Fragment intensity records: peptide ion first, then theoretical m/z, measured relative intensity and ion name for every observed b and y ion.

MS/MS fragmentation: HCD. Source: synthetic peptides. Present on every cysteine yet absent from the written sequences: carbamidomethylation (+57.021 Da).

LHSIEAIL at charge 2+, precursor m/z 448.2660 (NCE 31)
- 132.102 <81> = y1
- 245.186 <8> = y2
- 251.150 <45> = b2
- 338.182 <27> = b3
- 451.266 <7> = b4
- 580.309 <33> = b5
- 651.346 <100> = b6
- 764.430 <11> = b7

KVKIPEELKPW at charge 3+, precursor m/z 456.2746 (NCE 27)
- 205.097 <8> = y1
- 228.171 <27> = b2
- 235.178 <1> = b4^2
- 272.168 <2> = y4^2
- 283.705 <9> = b5^2
- 302.150 <85> = y2
- 348.226 <12> = b6^2
- 356.266 <6> = b3
- 412.747 <8> = b7^2
- 430.245 <17> = y3
- 449.737 <100> = y7^2
- 469.350 <19> = b4
- 506.279 <8> = y8^2
- 533.337 <8> = b9^2
- 543.329 <27> = y4
- 570.327 <27> = y9^2
- 581.863 <5> = b10^2
- 619.861 <56> = y10^2
- 672.372 <39> = y5
- 695.445 <2> = b6
- 801.414 <20> = y6
- 824.488 <2> = b7
- 898.467 <45> = y7
- 937.572 <11> = b8
- 1011.551 <8> = y8

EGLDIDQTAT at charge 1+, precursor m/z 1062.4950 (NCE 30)
- 187.071 <10> = b2
- 191.103 <4> = y2
- 292.150 <9> = y3
- 300.155 <15> = b3
- 415.182 <100> = b4
- 420.209 <9> = y4
- 528.266 <26> = b5
- 643.293 <25> = b6
- 771.352 <12> = b7
- 872.400 <12> = b8
- 943.437 <7> = b9

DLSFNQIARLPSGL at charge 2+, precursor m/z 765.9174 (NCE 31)
- 132.102 <4> = y1
- 189.123 <7> = y2
- 229.118 <35> = b2
- 276.155 <10> = y3
- 316.150 <28> = b3
- 373.208 <88> = y4
- 463.219 <3> = b4
- 486.292 <19> = y5
- 523.275 <6> = b9^2
- 534.812 <2> = y10^2
- 577.262 <6> = b5
- 608.346 <2> = y11^2
- 642.393 <47> = y6
- 705.320 <12> = b6
- 713.430 <100> = y7
- 818.404 <5> = b7
- 826.515 <67> = y8
- 954.573 <36> = y9
- 1045.542 <37> = b9
- 1068.616 <57> = y10
- 1158.627 <50> = b10
- 1215.684 <15> = y11
- 1302.716 <18> = y12
- 1342.711 <2> = b12
- 1399.733 <2> = b13

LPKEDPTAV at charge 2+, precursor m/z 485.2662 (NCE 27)
- 118.086 <58> = y1
- 189.123 <100> = y2
- 211.144 <11> = b2
- 290.171 <2> = y3
- 292.158 <1> = b5^2
- 339.239 <5> = b3
- 340.684 <5> = b6^2
- 387.224 <23> = y4
- 391.208 <48> = b7^2
- 426.727 <98> = b8^2
- 428.724 <84> = y8^2
- 468.282 <5> = b4
- 502.251 <2> = y5
- 583.309 <38> = b5
- 680.361 <7> = b6
- 759.388 <21> = y7
- 781.409 <84> = b7
- 852.446 <78> = b8
- 856.441 <74> = y8